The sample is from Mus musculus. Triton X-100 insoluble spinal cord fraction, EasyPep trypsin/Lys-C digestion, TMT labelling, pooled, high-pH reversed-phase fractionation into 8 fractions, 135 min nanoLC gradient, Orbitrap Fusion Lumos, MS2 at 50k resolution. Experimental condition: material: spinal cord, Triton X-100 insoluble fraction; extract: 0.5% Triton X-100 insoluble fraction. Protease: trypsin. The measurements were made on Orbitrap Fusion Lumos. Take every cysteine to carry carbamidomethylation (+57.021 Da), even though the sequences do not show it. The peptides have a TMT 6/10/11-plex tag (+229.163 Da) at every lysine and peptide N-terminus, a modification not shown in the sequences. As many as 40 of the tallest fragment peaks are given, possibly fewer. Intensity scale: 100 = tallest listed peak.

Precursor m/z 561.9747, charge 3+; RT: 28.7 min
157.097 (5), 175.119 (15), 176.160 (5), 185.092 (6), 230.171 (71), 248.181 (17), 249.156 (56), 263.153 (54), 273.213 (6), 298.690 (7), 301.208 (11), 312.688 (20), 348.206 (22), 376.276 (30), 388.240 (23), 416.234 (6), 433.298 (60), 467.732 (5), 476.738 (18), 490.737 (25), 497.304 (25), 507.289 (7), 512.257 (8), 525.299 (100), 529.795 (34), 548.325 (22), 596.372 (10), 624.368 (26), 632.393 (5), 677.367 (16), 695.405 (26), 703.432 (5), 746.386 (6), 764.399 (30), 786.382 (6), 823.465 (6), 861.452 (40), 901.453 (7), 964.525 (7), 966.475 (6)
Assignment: ASHVAQPSEN[+0.9840]GK (99%)
PTMs: deamidation on N10 | Formula: C66[13C]8H120N18[15N]2O24 | Mass error: +1.7 ppm | Explained intensity: 73% | From protein: Membrane-bound glycerophospholipid O-acyltransferase 2 (Mboat2, Q8R3I2) | Taxon: Mus musculus | Order not fixed by the main ion series: none
Peaks accounted for: 525.30 (b3), 230.17 (cleaved tag), 433.30 (y2), 263.15 (b3²⁺), 861.45 (y6), 764.40 (y5), 376.28 (y1), 695.41 (b5), 624.37 (b4), 497.30 (a3), 388.24 (b2), 348.21 (b5²⁺), 548.33 (y3), 312.69 (b4²⁺), 677.37 (y4), 301.21 (b1), 596.37 (a4), 507.29 (b3-H2O), 273.21 (a1), 746.39 (y5-H2O), 185.09 (int PS), 823.47 (b6), 157.10 (int PS-CO)